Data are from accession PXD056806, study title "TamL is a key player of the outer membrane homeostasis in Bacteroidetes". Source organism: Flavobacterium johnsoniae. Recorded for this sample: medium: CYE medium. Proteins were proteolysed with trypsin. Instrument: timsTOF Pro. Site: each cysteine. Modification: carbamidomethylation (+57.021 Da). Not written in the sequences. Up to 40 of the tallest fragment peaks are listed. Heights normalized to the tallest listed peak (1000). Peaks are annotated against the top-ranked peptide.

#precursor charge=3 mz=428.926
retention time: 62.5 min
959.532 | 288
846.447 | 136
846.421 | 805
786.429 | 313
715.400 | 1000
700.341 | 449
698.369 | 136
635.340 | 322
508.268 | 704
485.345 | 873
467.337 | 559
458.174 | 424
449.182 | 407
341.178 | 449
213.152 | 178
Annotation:
485.35,y4+
715.40,y6+ +DD
846.45,y7+ +M
959.53,y8+ +L
467.34,y4-H2O+
698.37,y6-NH3+
Candidates, best first:
#1 VLLLMDDPKLK - fairly high
Elemental formula: C59H105N13O16S; Theoretical neutral mass: 1283.7523 Da; Share of listed intensity explained: 42%; Bonds covered: 4 of 10; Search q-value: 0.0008; Species: Flavobacterium johnsoniae; Observed mass: 1283.756 Da